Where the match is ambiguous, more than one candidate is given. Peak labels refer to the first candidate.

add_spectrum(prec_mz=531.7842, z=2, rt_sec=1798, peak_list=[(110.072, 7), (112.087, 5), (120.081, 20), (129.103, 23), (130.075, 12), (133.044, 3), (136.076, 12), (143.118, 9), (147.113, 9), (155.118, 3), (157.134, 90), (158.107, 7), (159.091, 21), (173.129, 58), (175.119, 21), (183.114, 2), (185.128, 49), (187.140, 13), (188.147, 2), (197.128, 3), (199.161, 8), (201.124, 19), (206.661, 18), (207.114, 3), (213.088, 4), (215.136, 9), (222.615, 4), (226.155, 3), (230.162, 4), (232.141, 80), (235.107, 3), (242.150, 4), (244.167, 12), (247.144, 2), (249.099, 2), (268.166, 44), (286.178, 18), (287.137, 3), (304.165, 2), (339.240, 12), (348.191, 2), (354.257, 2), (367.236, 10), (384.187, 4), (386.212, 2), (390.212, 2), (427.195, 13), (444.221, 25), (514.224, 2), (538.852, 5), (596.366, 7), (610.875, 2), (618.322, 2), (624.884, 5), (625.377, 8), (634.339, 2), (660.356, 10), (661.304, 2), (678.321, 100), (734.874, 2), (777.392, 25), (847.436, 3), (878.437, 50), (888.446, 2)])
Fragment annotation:
y(1)	175.119
y(2)	232.141
y(4)	444.221
y(6)	678.321
y(7)	777.392
y(8)	878.437
b(2)	185.128
b(3)	286.178
b(9)	888.446
y(4)-NH3	427.195
y(5)-NH3	514.224
b(3)-H2O	268.166
b(4)-H2O	367.236
a(2)	157.134
internal TV-CO	173.129
internal TV-H2O	183.114
internal TV	201.124
internal FS-CO	207.114
internal PD	213.088
internal FS	235.107
internal VF	247.144
internal TVF	348.191
R-NH3 immonium	112.087
F immonium	120.081
Rank 1: AITVFSPDGR (confident, 99%)
Modified residues: none; Monoisotopic mass: 1061.5506 Da; Share of listed intensity explained: 71%; Bonds covered: 6 of 9; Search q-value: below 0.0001; From protein: Proteasome subunit alpha (psmA, Q8U0L6); Location: 13-22; Species: Pyrococcus furiosus; Precursor neutral mass: 1061.554 Da

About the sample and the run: Taxonomy: Pyrococcus furiosus. His-tag pulldown on MagneHis beads from lysed cells, acetone precipitation, SDS-PAGE with 23 gel slices, in-gel trypsin digestion, C18 nanoLC, Q Exactive HF DDA Top30; Mascot-merged results per lane. Conditions of this sample: material: His-tag affinity eluate from cell lysate; genotype: His-tagged rpoD (RNA polymerase subunit D); treatment: pulldown bait: His-tagged RNA polymerase; time: 12 hours growth; medium: half-strength SME with yeast extract, peptone, pyruvate; setting: 95 °C, anaerobic. Protease for the digest: trypsin. Data were collected on Q Exactive HF.